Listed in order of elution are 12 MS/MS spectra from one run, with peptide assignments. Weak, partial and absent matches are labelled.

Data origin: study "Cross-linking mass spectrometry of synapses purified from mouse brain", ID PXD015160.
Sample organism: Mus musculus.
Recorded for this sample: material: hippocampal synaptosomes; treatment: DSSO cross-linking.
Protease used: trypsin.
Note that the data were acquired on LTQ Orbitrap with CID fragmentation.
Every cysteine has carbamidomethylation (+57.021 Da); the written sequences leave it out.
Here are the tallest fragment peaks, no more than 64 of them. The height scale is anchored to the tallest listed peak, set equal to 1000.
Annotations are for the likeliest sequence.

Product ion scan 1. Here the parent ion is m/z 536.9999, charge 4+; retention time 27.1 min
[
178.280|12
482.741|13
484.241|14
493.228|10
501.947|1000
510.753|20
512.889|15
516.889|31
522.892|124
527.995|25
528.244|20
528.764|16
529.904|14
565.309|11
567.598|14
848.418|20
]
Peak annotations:
| m/z | ion |
|---|---|
| 529.90 | y13+++ |
| 567.60 | y14+++ +L |
Candidate sequences:
#1 QTSQLDSDQETEERHSVR | 0.60

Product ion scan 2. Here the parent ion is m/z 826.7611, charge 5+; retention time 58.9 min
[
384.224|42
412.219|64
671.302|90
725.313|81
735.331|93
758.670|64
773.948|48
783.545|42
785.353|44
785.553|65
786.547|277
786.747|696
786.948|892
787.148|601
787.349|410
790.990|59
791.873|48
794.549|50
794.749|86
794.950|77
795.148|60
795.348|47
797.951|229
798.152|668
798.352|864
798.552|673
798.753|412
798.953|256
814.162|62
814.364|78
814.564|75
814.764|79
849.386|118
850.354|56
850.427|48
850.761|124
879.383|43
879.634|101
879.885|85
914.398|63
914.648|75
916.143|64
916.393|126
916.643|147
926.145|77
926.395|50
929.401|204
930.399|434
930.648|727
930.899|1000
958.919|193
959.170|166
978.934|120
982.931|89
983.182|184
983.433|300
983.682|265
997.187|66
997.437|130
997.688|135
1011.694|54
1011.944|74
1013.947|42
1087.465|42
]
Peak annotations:
| m/z | ion |
|---|---|
| 671.30 | y11++ |
| 735.33 | y12++ +Q |
| 791.87 | y13++ +L |
| 849.39 | y14++ +D |
| 929.40 | y15++ +C |
| 978.93 | y16++ +V |
| 786.55 | y33^5 |
| 797.95 | y34^5 +G |
| 412.22 | b5 |
| 1013.95 | b19++ |
| 1087.47 | b20++ +M[Oxidation] |
| 725.31 | b20+++ |
| 930.40 | b25+++ |
| 798.35 | b9-H2O |
| 384.22 | a5 |
| 786.75 | y33^5 iso1 |
| 786.95 | y33^5 iso2 |
| 787.15 | y33^5 iso3 |
| 798.15 | y34^5 iso1 |
Candidate sequences:
#1 SGGPLGM[Oxidation]AEEQDRRPGNEEM[Oxidation]VCDLQTQECQGQTHPR | 0.90

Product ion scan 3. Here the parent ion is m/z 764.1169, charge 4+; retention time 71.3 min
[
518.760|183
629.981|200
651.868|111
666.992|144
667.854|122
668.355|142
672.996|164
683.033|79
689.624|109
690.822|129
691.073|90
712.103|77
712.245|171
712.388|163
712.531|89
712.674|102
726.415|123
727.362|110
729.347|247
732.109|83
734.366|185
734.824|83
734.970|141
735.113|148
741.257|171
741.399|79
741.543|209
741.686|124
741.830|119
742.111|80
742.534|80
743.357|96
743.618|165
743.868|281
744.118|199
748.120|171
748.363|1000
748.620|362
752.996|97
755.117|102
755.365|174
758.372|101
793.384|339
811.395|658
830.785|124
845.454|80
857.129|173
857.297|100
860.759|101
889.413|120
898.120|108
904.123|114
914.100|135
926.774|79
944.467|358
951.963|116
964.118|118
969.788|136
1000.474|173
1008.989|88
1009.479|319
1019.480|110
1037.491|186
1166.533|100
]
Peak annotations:
| m/z | ion |
|---|---|
| 726.42 | y6 |
| 518.76 | y8++ +YM[Oxidation] |
| 944.47 | y16++ |
| 629.98 | y16+++ |
| 1008.99 | y17++ +E |
| 673.00 | y17+++ |
| 748.36 | y19+++ +PE |
| 914.10 | y23+++ |
| 811.40 | b7 |
| 1037.49 | b9 +PE |
| 1166.53 | b10 +E |
| 951.96 | b17++ |
| 1009.48 | b18++ +D |
| 926.77 | b24+++ |
| 969.79 | b25+++ +E |
| 793.38 | b7-H2O |
| 1019.48 | b9-H2O |
| 1000.47 | b18-H2O++ |
| 748.12 | parent-CH4SO++++ |
Candidate sequences:
#1 EALPREDPEEPGRVPTEDYM[Oxidation]SHIIEK | 0.90

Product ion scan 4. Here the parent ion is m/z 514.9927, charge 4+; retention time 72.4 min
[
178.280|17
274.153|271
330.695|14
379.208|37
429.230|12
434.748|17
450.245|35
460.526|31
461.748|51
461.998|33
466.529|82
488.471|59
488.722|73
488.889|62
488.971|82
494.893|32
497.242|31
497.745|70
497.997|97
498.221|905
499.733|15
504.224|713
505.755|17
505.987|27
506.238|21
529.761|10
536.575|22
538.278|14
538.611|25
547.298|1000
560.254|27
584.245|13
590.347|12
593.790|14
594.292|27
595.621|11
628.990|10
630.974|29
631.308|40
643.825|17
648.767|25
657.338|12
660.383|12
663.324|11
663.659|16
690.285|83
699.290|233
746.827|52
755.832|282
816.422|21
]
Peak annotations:
| m/z | ion |
|---|---|
| 379.21 | y3 +GFR |
| 450.25 | y4 +A |
| 547.30 | y5 +P |
| 274.15 | y5++ |
| 660.38 | y6 +L |
| 330.70 | y6++ |
| 584.25 | b12++ |
| 648.77 | b13++ +E |
| 699.29 | b14++ +T |
| 466.53 | b14+++ |
| 755.83 | b15++ +L |
| 504.22 | b15+++ |
| 536.58 | b16+++ +P |
| 560.25 | b17+++ +A |
| 690.29 | b14-H2O++ |
| 746.83 | b15-H2O++ |
Candidate sequences:
#1 DHHSGGM[Oxidation]LGTSAETLPAGFR | 0.90

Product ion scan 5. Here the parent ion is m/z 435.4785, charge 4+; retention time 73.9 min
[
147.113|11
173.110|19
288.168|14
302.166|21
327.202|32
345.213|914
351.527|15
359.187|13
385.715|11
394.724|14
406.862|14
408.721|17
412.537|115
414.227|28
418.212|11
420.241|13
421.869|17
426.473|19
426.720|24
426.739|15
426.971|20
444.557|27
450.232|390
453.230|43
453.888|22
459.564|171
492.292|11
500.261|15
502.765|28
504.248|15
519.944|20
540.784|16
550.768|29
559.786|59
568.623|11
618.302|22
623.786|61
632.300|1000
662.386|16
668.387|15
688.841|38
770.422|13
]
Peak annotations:
| m/z | ion |
|---|---|
| 147.11 | y1 +K |
| 345.21 | y3 +PT |
| 173.11 | y3++ |
| 453.23 | y7++ |
| 502.77 | y8++ +V |
| 559.79 | y9++ +N |
| 327.20 | y3-H2O |
| 302.17 | b5-H2O++ |
| 359.19 | b6-H2O++ |
| 408.72 | b7-H2O++ |
| 550.77 | b9-H2O++ |
| 632.30 | b10-H2O++ |
| 688.84 | b11-H2O++ |
| 492.29 | int(LHIQ) |
Candidate sequences:
#1 ELHIQNVHM[Oxidation]YLPTK | 0.90

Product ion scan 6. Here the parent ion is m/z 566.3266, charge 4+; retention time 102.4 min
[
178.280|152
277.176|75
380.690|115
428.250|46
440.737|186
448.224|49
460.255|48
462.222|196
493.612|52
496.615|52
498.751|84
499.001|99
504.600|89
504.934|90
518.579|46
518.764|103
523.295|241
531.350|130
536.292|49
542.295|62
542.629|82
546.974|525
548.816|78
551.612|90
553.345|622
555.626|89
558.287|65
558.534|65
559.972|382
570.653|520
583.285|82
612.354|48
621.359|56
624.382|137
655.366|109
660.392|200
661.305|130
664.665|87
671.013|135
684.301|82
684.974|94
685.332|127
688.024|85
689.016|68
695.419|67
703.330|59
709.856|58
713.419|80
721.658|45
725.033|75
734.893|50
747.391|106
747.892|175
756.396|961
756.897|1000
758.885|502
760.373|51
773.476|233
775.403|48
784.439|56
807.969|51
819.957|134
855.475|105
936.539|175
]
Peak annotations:
| m/z | ion |
|---|---|
| 553.35 | y5 |
| 277.18 | y5++ |
| 624.38 | y6 +A |
| 695.42 | y7 +A |
| 621.36 | b12++ |
| 784.44 | b16++ |
| 523.30 | b16+++ |
| 819.96 | b17++ +A |
| 546.97 | b17+++ |
| 855.48 | b18++ +A |
| 570.65 | b18+++ |
| 612.35 | b12-H2O++ |
Candidate sequences:
#1 RHVQGPGPVLSLPSAAAAPPLAR | 0.60

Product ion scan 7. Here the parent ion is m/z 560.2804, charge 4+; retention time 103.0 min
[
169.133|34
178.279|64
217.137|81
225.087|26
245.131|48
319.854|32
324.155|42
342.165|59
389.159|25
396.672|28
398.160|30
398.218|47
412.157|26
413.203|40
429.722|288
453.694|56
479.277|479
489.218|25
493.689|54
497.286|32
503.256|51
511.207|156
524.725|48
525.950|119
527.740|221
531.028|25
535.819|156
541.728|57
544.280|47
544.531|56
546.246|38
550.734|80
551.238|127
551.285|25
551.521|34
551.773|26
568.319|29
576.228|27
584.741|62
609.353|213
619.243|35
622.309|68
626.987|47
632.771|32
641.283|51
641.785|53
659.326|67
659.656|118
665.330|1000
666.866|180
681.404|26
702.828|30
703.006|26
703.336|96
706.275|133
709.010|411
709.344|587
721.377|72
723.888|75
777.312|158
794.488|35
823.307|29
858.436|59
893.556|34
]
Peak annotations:
| m/z | ion |
|---|---|
| 479.28 | y8++ |
| 319.85 | y8+++ |
| 535.82 | y9++ +L |
| 609.35 | y10++ +F |
| 666.87 | y11++ +D |
| 723.89 | y12++ +N |
| 626.99 | y15+++ +RM[Oxidation]E |
| 665.33 | y16+++ +D |
| 709.01 | y17+++ +M |
| 245.13 | b2 +IM |
| 396.67 | b6++ |
| 453.69 | b7++ +N |
| 511.21 | b8++ +D |
| 584.74 | b9++ +F |
| 641.28 | b10++ +L |
| 576.23 | b9-NH3++ |
| 632.77 | b10-NH3++ |
| 217.14 | a2 |
| 544.28 | parent-CH4SO++++ |
| 544.53 | parent-CH4SO++++ iso1 |
| 641.79 | b10++ iso1 |
| 709.34 | y17+++ iso1 |
Candidate sequences:
#1 IMDRM[Oxidation]ENDFLPSLELSRR | 0.95
#2 IM[Oxidation]DRMENDFLPSLELSRR | 0.05

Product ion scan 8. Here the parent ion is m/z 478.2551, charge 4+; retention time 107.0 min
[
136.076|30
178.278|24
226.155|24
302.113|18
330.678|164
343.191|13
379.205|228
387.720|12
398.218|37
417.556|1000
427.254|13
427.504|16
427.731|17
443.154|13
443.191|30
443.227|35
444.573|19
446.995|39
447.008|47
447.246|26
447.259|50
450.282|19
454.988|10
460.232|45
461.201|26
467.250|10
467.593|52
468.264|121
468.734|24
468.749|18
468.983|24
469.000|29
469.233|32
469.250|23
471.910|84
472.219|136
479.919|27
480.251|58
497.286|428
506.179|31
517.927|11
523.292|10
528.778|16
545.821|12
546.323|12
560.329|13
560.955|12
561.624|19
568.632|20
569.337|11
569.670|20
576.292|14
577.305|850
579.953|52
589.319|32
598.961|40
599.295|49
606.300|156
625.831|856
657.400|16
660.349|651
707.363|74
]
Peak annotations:
| m/z | ion |
|---|---|
| 528.78 | y9++ |
| 577.31 | y10++ +P |
| 625.83 | y11++ +P |
| 417.56 | y11+++ |
| 707.36 | y12++ +Y |
| 471.91 | y12+++ |
| 398.22 | b3 +HFI |
| 497.29 | b4 +V |
| 660.35 | b5 +Y |
| 330.68 | b5++ |
| 379.21 | b6++ +P |
| 427.73 | b7++ +P |
| 523.29 | int(FIVY) |
| 136.08 | Y immonium |
Candidate sequences:
#1 HFIVYPPESAVHCILK | 0.90

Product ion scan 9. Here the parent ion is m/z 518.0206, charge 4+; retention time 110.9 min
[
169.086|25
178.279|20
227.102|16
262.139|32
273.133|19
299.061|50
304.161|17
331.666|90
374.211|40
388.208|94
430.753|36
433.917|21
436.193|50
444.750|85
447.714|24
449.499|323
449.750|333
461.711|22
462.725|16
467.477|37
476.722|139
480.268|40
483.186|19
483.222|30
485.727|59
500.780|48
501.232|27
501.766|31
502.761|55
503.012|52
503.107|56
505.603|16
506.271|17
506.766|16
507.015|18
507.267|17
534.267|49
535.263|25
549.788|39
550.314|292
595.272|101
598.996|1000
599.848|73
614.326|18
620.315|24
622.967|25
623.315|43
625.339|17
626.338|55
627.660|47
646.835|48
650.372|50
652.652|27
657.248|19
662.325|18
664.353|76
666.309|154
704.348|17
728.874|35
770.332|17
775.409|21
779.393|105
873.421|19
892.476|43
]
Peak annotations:
| m/z | ion |
|---|---|
| 500.78 | y9++ |
| 550.31 | y10++ +V |
| 599.85 | y11++ +V |
| 650.37 | y12++ +T |
| 433.92 | y12+++ |
| 657.25 | b5 |
| 770.33 | b6 +L |
| 436.19 | b7++ +T |
| 485.73 | b8++ +V |
| 535.26 | b9++ +V |
| 892.48 | y16-NH3++ |
| 476.72 | b8-H2O++ |
Candidate sequences:
#1 HMDLCLTVVDRSPGSLIR | 0.90

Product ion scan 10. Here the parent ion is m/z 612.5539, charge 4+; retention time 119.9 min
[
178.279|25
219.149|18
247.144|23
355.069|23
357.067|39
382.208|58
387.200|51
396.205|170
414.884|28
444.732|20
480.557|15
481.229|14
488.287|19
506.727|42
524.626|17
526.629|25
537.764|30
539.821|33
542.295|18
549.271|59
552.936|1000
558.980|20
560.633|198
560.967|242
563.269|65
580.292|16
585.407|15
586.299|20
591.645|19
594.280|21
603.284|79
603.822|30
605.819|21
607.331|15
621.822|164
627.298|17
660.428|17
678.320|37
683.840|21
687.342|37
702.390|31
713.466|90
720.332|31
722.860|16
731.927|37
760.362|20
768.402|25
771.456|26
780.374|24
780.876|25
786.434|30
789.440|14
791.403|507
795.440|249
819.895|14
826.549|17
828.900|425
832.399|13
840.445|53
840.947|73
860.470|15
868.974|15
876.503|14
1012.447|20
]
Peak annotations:
| m/z | ion |
|---|---|
| 621.82 | y10++ |
| 414.88 | y10+++ |
| 722.86 | y12++ +AM |
| 780.37 | y13++ +D |
| 828.90 | y14++ +P |
| 552.94 | y14+++ |
| 678.32 | b6 |
| 791.40 | b7 +L |
| 396.21 | b7++ |
| 444.73 | b8++ +P |
| 537.76 | b10++ +DA |
| 603.28 | b11++ +M |
| 819.90 | y14-H2O++ |
| 387.20 | b7-H2O++ |
| 594.28 | b11-H2O++ |
| 780.88 | y13++ iso1 |
Candidate sequences:
#1 ARETYGLPDAMPASWHNLVYR | 0.90

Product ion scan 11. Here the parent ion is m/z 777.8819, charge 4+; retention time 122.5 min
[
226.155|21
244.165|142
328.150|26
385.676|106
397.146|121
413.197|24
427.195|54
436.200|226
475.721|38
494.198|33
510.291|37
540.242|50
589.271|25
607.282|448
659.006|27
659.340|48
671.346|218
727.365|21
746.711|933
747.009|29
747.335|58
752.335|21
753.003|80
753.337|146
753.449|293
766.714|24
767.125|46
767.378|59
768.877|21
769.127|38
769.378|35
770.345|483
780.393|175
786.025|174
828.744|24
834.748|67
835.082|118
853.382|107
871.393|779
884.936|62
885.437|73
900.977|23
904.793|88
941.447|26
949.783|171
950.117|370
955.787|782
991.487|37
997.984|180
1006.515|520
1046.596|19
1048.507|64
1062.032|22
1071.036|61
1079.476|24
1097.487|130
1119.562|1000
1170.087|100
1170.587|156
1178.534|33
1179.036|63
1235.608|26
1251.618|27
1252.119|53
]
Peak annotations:
| m/z | ion |
|---|---|
| 244.17 | y2 +PK |
| 753.45 | y7 |
| 1046.60 | y10 +GHV |
| 1006.52 | y18++ |
| 671.35 | y18+++ |
| 1071.04 | y19++ +E |
| 1119.56 | y20++ +P |
| 746.71 | y20+++ |
| 1170.09 | y21++ +T |
| 780.39 | y21+++ |
| 1251.62 | y22++ +Y |
| 834.75 | y22+++ |
| 904.79 | y24+++ +PL |
| 397.15 | b4 |
| 494.20 | b5 +P |
| 607.28 | b6 +L |
| 770.35 | b7 +Y |
| 385.68 | b7++ |
| 871.39 | b8 +T |
| 436.20 | b8++ |
| 1097.49 | b10 +PE |
| 753.00 | b20+++ |
| 1178.53 | b21++ +V |
| 786.03 | b21+++ |
| 955.79 | b26+++ |
| 226.16 | y2-H2O |
| 1062.03 | y19-H2O++ |
| 589.27 | b6-H2O |
| 752.34 | b7-H2O |
| 853.38 | b8-H2O |
| 427.20 | b8-H2O++ |
| 475.72 | b9-H2O++ |
| 1079.48 | b10-H2O |
| 540.24 | b10-H2O++ |
| 328.15 | int(TPE) |
| 510.29 | int(PLLAD) |
| 753.34 | b20+++ iso1 |
| 835.08 | y22+++ iso1 |
| 1170.59 | y21++ iso1 |
| 1179.04 | b21++ iso1 |
| 1252.12 | y22++ iso1 |
Candidate sequences:
#1 HGSDPLYTPEPDTCHELLGHVPLLADPK | 0.90

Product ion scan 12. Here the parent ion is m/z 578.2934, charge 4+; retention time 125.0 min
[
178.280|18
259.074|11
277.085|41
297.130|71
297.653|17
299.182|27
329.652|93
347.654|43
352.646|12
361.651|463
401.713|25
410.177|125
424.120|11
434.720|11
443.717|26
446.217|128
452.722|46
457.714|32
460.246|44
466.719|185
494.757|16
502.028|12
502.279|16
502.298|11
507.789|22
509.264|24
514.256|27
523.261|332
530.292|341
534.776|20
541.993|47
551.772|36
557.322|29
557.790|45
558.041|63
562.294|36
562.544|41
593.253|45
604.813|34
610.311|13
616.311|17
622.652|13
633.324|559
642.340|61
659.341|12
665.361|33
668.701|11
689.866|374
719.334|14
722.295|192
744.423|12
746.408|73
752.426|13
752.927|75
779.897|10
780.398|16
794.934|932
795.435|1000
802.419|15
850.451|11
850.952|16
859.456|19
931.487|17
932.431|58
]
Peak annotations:
| m/z | ion |
|---|---|
| 604.81 | y10++ |
| 633.32 | y11++ +G |
| 689.87 | y12++ +I |
| 460.25 | y12+++ |
| 746.41 | y13++ +L |
| 794.93 | y14++ +P |
| 530.29 | y14+++ |
| 859.46 | y15++ +E |
| 299.18 | b3 +RAA |
| 446.22 | b4 +M[Oxidation] |
| 593.25 | b5 +M[Oxidation] |
| 297.13 | b5++ |
| 722.30 | b6 +E |
| 361.65 | b6++ |
| 410.18 | b7++ +P |
| 932.43 | b8 +L |
| 466.72 | b8++ |
| 523.26 | b9++ +I |
| 551.77 | b10++ +G |
| 850.45 | y15-H2O++ |
| 352.65 | b6-H2O++ |
| 457.71 | b8-H2O++ |
| 514.26 | b9-H2O++ |
| 562.29 | parent-CH4SO++++ |
| 259.07 | int(M[Oxidation]E-H2O) |
| 277.09 | int(M[Oxidation]E) |
| 424.12 | int(M[Oxidation]M[Oxidation]E) |
| 562.54 | parent-CH4SO++++ iso1 |
| 795.44 | y14++ iso1 |
| 850.95 | y15-H2O++ iso1 |
Candidate sequences:
#1 RAAM[Oxidation]M[Oxidation]EPLIGFAHGQINFFK | 0.90